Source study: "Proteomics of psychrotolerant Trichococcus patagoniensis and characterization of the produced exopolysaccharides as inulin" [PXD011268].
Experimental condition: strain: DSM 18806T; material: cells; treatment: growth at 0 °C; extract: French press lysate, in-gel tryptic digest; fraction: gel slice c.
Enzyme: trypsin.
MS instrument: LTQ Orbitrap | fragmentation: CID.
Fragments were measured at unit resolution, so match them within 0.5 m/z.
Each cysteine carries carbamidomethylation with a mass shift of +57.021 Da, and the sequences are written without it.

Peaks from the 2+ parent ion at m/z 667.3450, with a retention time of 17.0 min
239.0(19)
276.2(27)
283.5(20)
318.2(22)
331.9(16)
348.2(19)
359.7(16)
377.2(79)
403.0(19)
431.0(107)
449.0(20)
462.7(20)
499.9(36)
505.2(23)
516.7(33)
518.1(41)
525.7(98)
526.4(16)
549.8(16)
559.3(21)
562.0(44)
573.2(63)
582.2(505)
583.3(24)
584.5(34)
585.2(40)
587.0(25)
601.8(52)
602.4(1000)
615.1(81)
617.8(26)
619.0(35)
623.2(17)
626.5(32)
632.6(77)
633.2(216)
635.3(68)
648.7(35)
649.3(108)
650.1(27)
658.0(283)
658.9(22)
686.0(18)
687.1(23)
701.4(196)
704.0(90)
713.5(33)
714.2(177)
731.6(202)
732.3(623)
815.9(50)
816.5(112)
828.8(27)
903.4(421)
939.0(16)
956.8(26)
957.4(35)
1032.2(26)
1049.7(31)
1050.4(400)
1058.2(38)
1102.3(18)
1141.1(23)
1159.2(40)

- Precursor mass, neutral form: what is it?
  1332.675 Da, from (m/z − 1.00728) × 2.

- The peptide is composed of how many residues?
  A total of 12 residues.

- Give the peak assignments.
  y2 276.2, y3 377.2, y4 505.2, b5 518.1, y9^2 525.7, y10^2 582.2, y5-17 585.2, y5 602.4, b6-18 615.1, y11^2 617.8, b6 633.2, p-18^2 658.0, y6 701.4, b7-18 714.2, b7 732.3, y7 816.5, y8 903.4, b9 957.4, y9 1050.4

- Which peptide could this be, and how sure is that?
  VAIM(+15.99)SDVPQTTR (99%)

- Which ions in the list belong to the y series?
  y2, y3, y4, y5, y6, y7, y8, y9, y10 and y11.

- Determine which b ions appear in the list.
  b5, b6, b7 and b9.

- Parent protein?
  GTPase Era (era, A0A2T5IKB9), residues 34 to 45.